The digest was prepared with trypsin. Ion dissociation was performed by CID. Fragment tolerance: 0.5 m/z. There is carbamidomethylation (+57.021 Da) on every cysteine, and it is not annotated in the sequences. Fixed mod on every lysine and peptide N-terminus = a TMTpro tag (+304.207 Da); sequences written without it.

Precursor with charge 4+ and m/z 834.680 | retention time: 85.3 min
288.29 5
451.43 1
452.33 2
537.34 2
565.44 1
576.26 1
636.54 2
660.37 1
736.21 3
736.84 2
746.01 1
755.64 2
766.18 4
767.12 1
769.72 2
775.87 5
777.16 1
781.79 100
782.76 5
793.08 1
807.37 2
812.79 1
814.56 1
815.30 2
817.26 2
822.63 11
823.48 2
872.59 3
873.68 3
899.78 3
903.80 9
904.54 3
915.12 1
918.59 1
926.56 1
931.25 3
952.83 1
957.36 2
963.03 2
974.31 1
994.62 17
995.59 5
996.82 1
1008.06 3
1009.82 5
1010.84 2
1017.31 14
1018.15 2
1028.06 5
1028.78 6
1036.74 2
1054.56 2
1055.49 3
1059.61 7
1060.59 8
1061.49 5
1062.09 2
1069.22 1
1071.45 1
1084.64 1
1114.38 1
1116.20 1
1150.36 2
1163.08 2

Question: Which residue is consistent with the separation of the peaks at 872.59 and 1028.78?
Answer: gap=156.19; residue=arginine (R); residue mass=156.10

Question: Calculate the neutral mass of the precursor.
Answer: With 1.00728 as the proton mass, (m/z − 1.00728) × 4 = 3334.691 Da.

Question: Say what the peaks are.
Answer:
288.29: y2 +LR
872.59: y7
1028.78: y8 +R
903.80: y15^2
1009.82: y17^2 +PD
781.79: y20^3 +PAR
822.63: b5
994.62: b7 +GD
766.18: b12^2
1017.31: b25^3
823.48: b5 iso1
995.59: b7 iso1

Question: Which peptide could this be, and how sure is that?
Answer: FLAADGDPARPDGSWTFAQRPTEQELR (high, 99%)

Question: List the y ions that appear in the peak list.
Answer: y2, y7, y8, y15, y17 and y20.

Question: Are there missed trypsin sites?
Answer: No site was missed.

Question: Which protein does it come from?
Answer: Activator of basal transcription 1 (ABT1, Q9ULW3), residues 195 to 221.

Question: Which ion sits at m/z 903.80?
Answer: The ion at m/z 903.80 is y15^2, corresponding to the last 15 residues (GSWTFAQRPTEQELR), charge 2+.